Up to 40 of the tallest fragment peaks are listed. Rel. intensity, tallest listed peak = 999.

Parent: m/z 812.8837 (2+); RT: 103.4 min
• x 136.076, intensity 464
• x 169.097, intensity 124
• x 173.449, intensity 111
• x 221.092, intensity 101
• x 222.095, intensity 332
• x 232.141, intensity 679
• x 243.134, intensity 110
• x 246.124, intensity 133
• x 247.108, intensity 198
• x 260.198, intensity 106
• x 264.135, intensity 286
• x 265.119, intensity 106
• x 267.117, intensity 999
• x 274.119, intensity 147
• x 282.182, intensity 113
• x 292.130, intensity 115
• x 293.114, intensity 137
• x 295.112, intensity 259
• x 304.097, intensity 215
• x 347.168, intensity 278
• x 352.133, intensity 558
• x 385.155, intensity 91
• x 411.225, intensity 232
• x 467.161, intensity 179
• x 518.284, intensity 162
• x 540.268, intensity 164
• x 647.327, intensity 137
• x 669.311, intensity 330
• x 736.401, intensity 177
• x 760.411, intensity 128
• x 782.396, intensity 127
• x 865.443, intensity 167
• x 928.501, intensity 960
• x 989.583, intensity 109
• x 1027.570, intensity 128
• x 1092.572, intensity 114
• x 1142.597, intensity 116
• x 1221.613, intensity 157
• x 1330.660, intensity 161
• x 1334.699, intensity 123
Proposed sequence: MYGMDVPALEEELK
Chance of being right: 99%
Also possible: none in contention
Mods: none
Elemental formula: C71H113N15O24S2
Calculated mass: 1623.7524 Da
Precursor mass error: +0.3 ppm
Intensity explained: 62%
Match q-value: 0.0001
From protein: Trigger factor (tig, Q8R5Z2)
Residues the ladder does not order: M1-Y2, P7-A8, L13-K14
Explained peaks:
267.117 → a2
928.501 → y8
352.133 → b3
136.076 → Imm-Y
669.311 → PALEEE internal
295.112 → b2
411.225 → PALE internal
304.097 → GMD internal
467.161 → YGMD internal
540.268 → PALEE internal
518.284 → y4
1330.660 → y12
647.327 → y5
760.411 → y6
1027.570 → y9
169.097 → PA internal
1142.597 → y10
282.182 → PAL internal
243.134 → LE internal
260.198 → y2
221.092 → YG internal

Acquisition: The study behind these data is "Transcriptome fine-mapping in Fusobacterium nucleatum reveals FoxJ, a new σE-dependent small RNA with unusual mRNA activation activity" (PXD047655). The biological source of the sample is Fusobacterium nucleatum subsp. nucleatum ATCC 23726. Conditions of this sample: strain: ATCC 23726; material: cells; genome: NZ_CP028109.1. Proteolysis was carried out with trypsin. For these measurements the instrument was Orbitrap Fusion and fragmentation was done by HCD.